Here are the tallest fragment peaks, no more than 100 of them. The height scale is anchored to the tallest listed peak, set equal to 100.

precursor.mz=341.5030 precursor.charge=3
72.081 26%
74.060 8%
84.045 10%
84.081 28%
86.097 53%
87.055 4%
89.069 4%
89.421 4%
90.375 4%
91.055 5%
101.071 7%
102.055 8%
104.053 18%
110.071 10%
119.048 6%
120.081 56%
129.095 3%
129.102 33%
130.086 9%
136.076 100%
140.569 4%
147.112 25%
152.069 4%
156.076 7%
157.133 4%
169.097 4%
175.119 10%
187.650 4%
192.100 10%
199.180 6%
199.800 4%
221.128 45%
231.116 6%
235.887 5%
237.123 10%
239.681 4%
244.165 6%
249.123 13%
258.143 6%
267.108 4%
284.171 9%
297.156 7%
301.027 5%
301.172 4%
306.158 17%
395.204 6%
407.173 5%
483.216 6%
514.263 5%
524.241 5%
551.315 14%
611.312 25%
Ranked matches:
1) YTFPTEHK (good)
Modified residues: none
Error: +0.3 ppm
Explained intensity: 56%
Cleavages seen: 4 of 7
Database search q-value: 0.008
Source protein: Guanine deaminase (GDA, A0AAA9S969)
Species: Bos taurus
Residues the ladder does not order: Y1-F3, T5-E6
Peak assignments: 74.060 (y1++), 84.045 (Imm-E-H2O), 84.081 (Imm-K-NH3), 102.055 (Imm-E), 110.071 (Imm-H), 120.081 (Imm-F), 129.102 (y1-H2O), 130.086 (y1-NH3), 136.076 (Imm-Y), 147.112 (y1), 237.123 (a2), 249.123 (y4-NH3++), 267.108 (internal EH), 284.171 (y2), 297.156 (y5-H2O++), 306.158 (y5++), 395.204 (y3-H2O), 514.263 (y4), 611.312 (y5)

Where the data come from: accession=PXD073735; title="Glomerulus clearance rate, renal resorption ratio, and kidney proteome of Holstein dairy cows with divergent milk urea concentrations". The sample was sourced from Bos taurus. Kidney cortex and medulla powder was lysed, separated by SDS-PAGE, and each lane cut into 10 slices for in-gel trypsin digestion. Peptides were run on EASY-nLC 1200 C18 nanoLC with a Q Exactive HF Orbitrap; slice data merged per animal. Conditions of this sample: strain: German Holstein; material: kidney cortex and medulla; medium: total mixed ration, 15% crude protein. For digestion, trypsin was used. Data were collected on Q Exactive HF.